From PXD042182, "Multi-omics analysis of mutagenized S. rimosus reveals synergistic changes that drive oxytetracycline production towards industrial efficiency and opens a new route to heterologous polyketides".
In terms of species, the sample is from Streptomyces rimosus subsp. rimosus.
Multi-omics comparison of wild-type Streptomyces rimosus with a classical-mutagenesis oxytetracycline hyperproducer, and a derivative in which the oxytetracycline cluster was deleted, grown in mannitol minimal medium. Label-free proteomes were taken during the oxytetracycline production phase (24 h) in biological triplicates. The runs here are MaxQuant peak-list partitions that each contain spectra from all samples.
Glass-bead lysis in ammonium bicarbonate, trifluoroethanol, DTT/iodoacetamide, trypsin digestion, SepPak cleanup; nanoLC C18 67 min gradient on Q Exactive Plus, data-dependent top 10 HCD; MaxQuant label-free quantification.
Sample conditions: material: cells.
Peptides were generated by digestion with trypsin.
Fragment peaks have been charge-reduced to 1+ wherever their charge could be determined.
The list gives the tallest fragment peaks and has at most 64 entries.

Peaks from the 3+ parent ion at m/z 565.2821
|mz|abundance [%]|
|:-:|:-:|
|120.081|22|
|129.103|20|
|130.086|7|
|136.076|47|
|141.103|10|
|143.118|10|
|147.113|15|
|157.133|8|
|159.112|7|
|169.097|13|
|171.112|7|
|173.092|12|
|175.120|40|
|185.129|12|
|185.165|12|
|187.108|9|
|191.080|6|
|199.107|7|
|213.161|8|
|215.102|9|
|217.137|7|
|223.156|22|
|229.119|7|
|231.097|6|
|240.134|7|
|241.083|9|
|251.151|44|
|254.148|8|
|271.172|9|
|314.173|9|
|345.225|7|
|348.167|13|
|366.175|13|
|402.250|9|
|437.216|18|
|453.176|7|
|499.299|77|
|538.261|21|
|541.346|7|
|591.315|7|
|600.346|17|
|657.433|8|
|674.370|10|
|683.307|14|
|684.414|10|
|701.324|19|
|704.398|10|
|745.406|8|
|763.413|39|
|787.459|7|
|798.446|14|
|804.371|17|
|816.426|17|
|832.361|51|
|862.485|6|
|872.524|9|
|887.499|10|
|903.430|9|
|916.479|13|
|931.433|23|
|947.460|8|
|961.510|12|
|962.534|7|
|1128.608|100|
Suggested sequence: NRDDLSMVYTPGVAR 0.99
Calculated mass: 1692.8254 Da
Error: -0.5 ppm
Cleavages seen: 8 of 14
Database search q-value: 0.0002
Taxon: Streptomyces rimosus
Observed mass: 1692.824 Da
Order taken from the database: N1-S6, V13-A14
Ion assignments: y5 at 499.299, b7 at 832.361, Y immonium at 136.076, y1 at 175.120, y7 at 763.413, b8 at 931.433, b6 at 701.324, a7 at 804.371, y6 at 600.346, b6-18 at 683.307, y4 at 402.250, y7-18 at 745.406, y3 at 345.225, y8 at 862.485